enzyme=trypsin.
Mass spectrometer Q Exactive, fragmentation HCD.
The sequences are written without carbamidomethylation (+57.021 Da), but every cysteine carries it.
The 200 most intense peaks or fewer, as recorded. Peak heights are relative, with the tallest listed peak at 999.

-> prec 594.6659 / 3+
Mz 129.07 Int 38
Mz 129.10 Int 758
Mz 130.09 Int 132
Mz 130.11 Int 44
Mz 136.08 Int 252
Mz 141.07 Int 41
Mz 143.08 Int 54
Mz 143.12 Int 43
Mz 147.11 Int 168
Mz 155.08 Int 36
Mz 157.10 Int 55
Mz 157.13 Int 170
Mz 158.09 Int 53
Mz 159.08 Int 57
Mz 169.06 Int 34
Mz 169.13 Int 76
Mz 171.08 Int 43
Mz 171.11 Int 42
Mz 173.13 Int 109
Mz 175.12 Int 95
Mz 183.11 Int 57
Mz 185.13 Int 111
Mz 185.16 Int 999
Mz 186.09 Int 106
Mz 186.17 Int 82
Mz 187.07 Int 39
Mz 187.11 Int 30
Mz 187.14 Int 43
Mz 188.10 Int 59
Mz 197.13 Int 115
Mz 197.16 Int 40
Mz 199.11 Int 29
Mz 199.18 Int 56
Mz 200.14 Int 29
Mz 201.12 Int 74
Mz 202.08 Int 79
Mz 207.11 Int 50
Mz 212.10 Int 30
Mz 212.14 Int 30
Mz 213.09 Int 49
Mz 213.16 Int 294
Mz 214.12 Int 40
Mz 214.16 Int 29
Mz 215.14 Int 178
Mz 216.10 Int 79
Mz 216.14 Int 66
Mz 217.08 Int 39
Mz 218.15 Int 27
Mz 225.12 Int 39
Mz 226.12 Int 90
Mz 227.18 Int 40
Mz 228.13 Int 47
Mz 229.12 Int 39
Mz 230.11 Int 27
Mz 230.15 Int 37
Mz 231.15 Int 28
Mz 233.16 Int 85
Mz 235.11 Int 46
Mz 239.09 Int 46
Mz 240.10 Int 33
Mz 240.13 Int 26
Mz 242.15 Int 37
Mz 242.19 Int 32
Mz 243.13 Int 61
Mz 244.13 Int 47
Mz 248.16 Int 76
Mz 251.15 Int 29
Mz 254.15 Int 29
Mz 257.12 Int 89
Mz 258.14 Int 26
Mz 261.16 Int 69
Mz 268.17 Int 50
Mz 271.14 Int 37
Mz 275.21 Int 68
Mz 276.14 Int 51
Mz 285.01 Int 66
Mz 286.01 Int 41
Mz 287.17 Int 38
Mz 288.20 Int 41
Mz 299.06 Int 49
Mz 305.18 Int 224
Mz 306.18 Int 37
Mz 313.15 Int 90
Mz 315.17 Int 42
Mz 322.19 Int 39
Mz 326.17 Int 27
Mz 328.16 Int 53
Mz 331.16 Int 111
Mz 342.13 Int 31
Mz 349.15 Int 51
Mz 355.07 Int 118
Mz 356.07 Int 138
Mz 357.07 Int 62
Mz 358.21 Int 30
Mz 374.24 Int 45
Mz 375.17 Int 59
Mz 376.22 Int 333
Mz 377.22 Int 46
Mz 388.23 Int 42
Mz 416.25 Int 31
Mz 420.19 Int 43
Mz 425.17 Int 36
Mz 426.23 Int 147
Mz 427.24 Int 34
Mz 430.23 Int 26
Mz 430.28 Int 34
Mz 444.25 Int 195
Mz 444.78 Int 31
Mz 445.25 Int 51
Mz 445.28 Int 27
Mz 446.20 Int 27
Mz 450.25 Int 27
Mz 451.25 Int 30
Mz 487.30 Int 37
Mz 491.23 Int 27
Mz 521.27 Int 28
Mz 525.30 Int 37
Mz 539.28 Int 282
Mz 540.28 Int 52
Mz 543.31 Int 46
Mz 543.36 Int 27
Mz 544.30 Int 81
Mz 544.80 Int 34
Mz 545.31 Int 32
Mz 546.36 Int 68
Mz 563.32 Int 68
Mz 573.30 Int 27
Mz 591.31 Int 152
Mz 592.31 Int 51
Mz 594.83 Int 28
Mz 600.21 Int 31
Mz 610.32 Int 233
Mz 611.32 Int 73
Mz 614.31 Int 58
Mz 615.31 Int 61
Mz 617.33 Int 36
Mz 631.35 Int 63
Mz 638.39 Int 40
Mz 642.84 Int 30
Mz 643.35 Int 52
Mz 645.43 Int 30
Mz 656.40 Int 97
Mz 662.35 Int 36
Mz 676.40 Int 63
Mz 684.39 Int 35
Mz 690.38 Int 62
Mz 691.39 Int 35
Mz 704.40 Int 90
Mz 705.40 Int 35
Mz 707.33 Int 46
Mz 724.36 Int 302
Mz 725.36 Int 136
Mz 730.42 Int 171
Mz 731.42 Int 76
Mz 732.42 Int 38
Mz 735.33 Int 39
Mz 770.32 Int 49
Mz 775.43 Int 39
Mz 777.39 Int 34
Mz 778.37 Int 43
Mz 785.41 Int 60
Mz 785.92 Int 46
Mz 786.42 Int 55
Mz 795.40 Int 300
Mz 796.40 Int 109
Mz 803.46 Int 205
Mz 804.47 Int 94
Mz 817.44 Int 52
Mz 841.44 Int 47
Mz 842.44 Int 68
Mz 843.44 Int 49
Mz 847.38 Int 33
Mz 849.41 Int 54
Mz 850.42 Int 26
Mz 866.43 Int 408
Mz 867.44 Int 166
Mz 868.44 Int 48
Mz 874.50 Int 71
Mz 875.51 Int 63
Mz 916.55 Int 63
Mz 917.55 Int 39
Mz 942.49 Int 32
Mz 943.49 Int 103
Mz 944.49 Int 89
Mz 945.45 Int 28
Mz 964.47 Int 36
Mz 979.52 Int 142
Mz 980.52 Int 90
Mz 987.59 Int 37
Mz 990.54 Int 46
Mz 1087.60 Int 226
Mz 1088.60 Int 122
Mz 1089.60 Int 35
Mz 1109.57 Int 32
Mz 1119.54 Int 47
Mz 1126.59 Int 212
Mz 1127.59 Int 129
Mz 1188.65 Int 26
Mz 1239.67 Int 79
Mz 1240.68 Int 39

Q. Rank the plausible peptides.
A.
* LVSDKLFIAANAYAGTK	99%

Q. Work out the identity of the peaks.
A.
185.16  a2
129.10  y1-H2O
866.43  y9
376.22  y4
724.36  y7
795.40  y8
213.16  b2
539.28  y5
136.08  imm. Y
610.32  y6
305.18  y3
1126.59  y11
803.46  b7
444.25  int(SDKL)
157.13  int(IA-CO)
147.11  y1
867.44  y9 iso1
979.52  y10
725.36  y7 iso1
130.09  y1-NH3
1127.59  y11 iso1
185.13  int(IA)
331.16  int(SDK)
796.40  y8 iso1
186.09  int(AN)
656.40  b6
804.47  b7 iso1
313.15  int(SDK-H2O)
980.52  y10 iso1
257.12  int(AAN)
233.16  int(LF-CO)
186.17  a2 iso1
1239.67  y12
248.16  y2
611.32  y6 iso1
261.16  int(LF)
916.55  b8
785.41  y15²⁺
159.08  int(GT)
786.42  y15²⁺ iso2
143.08  int(AA)
849.41  y9-NH3
158.09  int(AN-CO)
328.16  int(AANA)
540.28  y5 iso1
445.25  int(SDKL) iso1
349.15  int(NAY)
207.11  int(AY-CO)
868.44  y9 iso2
244.13  int(DK)
707.33  y7-NH3
785.92  y15²⁺ iso1
377.22  y4 iso1
543.31  b5
235.11  int(AY)
374.24  int(LFI)
130.11  y1-H2O iso1
420.19  int(ANAY)
778.37  y8-NH3
141.07  int(GT-H2O)
638.39  b6-H2O
1240.68  y12 iso1
917.55  b8 iso1
287.17  y3-H2O
129.07  int(AG)
230.15  y2-H2O
525.30  b5-H2O
987.59  b9
306.18  y3 iso1
684.39  y13²⁺
777.39  y8-H2O
1109.57  y11-NH3
242.19  int(KL)
212.10  int(AGT-H2O)
187.11  int(VS)
358.21  y4-H2O
214.16  b2 iso1
521.27  y5-H2O
445.28  int(LFIA)
230.11  int(AGT)
430.23  int(VSDK)
850.42  y9-NH3 iso1

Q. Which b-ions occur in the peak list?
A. b2, b5, b6, b7, b8 and b9.

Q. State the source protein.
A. UDP-N-acetylglucosamine 4,6-dehydratase (pseB, C7GBG7), residues 142 to 158.

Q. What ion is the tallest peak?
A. m/z: 185.16 | Ion: a2 | Description: the first 2 residues (LV), charge 1+, minus CO

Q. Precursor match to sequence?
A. Calc. m/z 594.6647, error +2.0 ppm.